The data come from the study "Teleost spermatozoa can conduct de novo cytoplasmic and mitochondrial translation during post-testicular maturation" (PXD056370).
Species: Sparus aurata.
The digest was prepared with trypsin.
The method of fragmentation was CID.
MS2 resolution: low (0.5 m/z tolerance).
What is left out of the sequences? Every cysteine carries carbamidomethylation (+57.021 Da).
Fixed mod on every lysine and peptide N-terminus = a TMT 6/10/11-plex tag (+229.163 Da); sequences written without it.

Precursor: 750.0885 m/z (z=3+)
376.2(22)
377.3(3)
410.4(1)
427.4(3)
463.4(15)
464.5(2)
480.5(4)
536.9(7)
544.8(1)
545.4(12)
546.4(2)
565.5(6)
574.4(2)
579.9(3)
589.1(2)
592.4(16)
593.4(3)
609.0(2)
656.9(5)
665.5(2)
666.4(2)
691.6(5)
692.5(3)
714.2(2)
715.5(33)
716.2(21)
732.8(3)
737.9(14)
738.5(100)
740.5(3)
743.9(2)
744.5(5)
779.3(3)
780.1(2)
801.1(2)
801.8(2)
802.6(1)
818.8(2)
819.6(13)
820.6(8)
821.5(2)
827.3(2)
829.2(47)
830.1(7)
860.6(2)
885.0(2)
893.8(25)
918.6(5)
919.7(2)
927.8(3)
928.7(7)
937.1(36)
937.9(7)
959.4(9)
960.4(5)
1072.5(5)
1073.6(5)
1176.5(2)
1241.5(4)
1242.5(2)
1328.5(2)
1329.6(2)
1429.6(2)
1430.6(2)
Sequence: DSIPFAVIGSNVQVESK
Confidence in the match: 0.99
Modifications: only the fixed ones | Elemental formula: C95[13C]8H168N22[15N]2O31 | Theoretical neutral mass: 2247.2516 Da | Bond coverage: 12 of 16 | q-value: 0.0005 | Protein match: Septin 4a (LOC115594052, A0A671X8T6) | Residues: 398-414 | Organism: Sparus aurata | Precursor neutral mass: 2247.244 Da
What each peak is:
  376.2 y1
  463.4 y2
  592.4 y3
  691.6 y4
  819.6 y5
  918.6 y6
  545.4 b3
  860.6 b6
  959.4 b7
  536.9 b8++
  565.5 b9++
  609.0 b10++
  715.5 b12++
  829.2 b14++
  893.8 b15++
  937.1 b16++
  574.4 y3-H2O
  579.9 y9-H2O++
  377.3 y1 iso1
  464.5 y2 iso1
  546.4 b3 iso1
  593.4 y3 iso1
  692.5 y4 iso1
  820.6 y5 iso1
  919.7 y6 iso1
  960.4 b7 iso1